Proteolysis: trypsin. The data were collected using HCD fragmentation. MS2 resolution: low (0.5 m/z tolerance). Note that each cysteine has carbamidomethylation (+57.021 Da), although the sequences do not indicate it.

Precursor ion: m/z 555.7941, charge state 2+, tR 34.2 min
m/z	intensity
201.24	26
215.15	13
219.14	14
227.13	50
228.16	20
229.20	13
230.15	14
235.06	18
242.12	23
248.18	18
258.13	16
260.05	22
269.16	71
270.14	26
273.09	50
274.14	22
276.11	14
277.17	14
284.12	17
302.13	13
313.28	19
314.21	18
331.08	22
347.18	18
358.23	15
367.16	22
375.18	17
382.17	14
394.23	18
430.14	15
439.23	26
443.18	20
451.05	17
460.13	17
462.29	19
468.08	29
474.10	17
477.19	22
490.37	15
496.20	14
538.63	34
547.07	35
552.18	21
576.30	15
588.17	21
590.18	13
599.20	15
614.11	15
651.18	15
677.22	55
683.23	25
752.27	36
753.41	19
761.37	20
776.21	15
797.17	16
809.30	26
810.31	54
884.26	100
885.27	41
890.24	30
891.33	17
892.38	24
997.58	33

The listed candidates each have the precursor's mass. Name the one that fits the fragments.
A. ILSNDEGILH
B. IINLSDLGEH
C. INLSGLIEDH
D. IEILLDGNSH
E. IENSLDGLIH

Result: A, ILSNDEGILH. b and y ions matched in the spectrum: 10 for A, 4 for B, 4 for C, 1 for D and 5 for E.

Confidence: 99%
Matched peaks: y2 = 269.16, y3 = 382.17, y4 = 439.23, y6 = 683.23, y7 = 797.17, y8 = 884.26, y9 = 997.58, b2 = 227.13, precursor-H2O^2 = 547.07, y8 isotope = 885.27